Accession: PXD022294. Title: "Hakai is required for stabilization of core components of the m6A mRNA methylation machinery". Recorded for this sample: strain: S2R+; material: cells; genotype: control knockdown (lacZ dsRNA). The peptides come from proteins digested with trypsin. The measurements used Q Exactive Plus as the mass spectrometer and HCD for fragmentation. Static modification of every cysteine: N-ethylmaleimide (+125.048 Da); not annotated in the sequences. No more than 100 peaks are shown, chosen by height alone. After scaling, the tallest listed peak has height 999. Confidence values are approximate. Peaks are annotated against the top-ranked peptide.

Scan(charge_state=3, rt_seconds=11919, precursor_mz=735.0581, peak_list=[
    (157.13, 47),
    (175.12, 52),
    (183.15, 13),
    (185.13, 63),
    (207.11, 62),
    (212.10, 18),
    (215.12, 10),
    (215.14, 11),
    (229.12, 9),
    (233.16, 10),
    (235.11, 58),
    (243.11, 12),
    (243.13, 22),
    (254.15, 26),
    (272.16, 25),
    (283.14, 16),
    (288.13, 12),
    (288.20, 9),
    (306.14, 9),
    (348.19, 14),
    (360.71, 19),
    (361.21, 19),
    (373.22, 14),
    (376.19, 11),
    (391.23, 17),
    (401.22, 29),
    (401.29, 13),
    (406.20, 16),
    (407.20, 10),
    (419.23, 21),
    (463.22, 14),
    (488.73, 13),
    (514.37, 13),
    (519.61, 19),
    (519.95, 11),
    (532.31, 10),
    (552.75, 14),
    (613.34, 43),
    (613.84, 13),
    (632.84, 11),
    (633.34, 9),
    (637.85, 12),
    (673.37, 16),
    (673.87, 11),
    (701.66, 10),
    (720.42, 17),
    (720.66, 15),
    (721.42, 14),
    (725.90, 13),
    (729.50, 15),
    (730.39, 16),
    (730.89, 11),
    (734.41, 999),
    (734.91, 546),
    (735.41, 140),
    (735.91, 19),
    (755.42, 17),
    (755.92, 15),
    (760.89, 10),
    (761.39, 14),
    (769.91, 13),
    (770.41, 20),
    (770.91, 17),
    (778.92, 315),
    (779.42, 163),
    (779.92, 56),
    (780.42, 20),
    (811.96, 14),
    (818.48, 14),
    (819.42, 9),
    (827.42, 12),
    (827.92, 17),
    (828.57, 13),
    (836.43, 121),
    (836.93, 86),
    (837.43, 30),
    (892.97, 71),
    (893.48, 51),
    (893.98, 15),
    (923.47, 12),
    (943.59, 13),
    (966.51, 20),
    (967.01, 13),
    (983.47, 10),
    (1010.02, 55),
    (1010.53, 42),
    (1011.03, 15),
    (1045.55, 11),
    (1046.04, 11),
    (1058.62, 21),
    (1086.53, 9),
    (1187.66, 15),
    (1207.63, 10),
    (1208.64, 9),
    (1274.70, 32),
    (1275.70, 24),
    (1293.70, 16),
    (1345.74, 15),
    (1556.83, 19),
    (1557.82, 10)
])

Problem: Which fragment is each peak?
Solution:
mz,ion
175.12,y1
288.20,y2
401.29,y3
514.37,y4
729.50,y6
828.57,y7
943.59,y8
1058.62,y9
1187.66,y10
1274.70,y11
637.85,y11^2+
1345.74,y12
673.37,y12^2+
730.39,y13^2+
1556.83,y14
778.92,y14^2+
836.43,y15^2+
892.97,y16^2+
966.51,y17^2+
1010.02,y18^2+
1045.55,y19^2+
185.13,b2
272.16,b3
419.23,b4
532.31,b5
769.91,y14-H2O^2+
770.41,y14-NH3^2+
827.42,y15-H2O^2+
827.92,y15-NH3^2+
254.15,b3-H2O
401.22,b4-H2O
157.13,a2
391.23,a4
207.11,internal SF-CO
212.10,internal PN
229.12,internal ID
235.11,internal SF
283.14,internal PNA
288.13,internal ASF-H2O
306.14,internal ASF
348.19,internal SFI
376.19,internal FID
463.22,internal SFID
673.87,y12^2+ 13C
730.89,y13^2+ 13C
770.91,y14-NH3^2+ 13C
779.42,y14^2+ 13C
779.92,y14^2+ 13C2
780.42,y14^2+ 13C3
836.93,y15^2+ 13C
837.43,y15^2+ 13C2
893.48,y16^2+ 13C
893.98,y16^2+ 13C2
967.01,y17^2+ 13C
1010.53,y18^2+ 13C
1011.03,y18^2+ 13C2
1046.04,y19^2+ 13C
1275.70,y11 13C
1557.82,y14 13C

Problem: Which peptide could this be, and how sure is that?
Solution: LASFIDPNASEDDVSKLLIR (99%)

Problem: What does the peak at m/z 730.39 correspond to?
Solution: m/z 730.39 is due to y13^2+, that is, the last 13 residues (NASEDDVSKLLIR), charge 2+.

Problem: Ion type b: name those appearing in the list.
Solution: b2, b3, b4 and b5.

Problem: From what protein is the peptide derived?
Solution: Eukaryotic translation initiation factor 3 subunit L (eIF3l, Q9VTU4), residues 447 to 466.